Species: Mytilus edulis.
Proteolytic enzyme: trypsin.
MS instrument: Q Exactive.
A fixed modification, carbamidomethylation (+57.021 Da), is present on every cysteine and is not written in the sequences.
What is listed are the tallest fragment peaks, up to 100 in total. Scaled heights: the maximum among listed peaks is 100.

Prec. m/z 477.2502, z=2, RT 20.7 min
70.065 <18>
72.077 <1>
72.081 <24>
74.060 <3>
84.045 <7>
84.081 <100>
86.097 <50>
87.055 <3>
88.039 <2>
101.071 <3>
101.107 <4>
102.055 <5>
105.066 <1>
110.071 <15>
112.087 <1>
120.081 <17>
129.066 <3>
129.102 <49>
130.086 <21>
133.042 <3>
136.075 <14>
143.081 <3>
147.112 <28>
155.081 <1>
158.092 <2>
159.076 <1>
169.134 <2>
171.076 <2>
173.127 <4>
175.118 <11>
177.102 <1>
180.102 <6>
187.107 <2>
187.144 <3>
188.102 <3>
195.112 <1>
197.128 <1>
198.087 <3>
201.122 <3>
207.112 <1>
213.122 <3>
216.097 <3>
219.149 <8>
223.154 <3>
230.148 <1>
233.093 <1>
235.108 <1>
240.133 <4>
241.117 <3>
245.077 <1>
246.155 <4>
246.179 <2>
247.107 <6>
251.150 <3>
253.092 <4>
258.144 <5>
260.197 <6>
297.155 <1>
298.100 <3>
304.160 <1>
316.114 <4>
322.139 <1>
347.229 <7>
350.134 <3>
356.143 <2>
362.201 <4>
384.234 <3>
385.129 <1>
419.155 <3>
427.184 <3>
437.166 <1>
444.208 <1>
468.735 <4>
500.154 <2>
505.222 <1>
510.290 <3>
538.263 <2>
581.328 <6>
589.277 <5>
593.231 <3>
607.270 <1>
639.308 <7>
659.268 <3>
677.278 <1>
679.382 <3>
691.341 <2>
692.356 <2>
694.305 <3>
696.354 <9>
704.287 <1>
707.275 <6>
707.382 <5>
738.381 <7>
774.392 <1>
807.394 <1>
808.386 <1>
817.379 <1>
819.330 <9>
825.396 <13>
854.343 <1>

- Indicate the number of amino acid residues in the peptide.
  8 amino acid residues.

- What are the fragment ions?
  147.11 [y1], 260.20 [y2], 347.23 [y3], 510.29 [y4], 581.33 [y5], 696.35 [y6], 825.40 [y7], 258.14 [b2], 444.21 [b4], 607.27 [b5], 694.31 [b6], 807.39 [b7], 129.10 [y1-H2O], 130.09 [y1-NH3], 240.13 [b2-H2O], 241.12 [b2-NH3], 356.14 [b3-NH3], 427.18 [b4-NH3], 677.28 [b6-NH3], 101.11 [a1], 230.15 [a2], 468.74 [prec-NH3++], 298.10 [internal EDA-H2O], 316.11 [internal EDA], 322.14 [internal AYS], 350.13 [internal DAY], 437.17 [internal DAYS], 84.05 [E-H2O immonium], 84.08 [K-NH3 immonium], 86.10 [L/I immonium], 88.04 [D immonium], 102.06 [E immonium], 136.08 [Y immonium]

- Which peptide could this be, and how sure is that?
  KEDAYSLK (prob. 0.99)

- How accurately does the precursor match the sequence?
  By calculation the m/z is 477.2506, which means an error of -0.7 ppm.

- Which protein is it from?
  BNIP3 (MEDL_51169, A0A8S3U989), residues 122 to 129.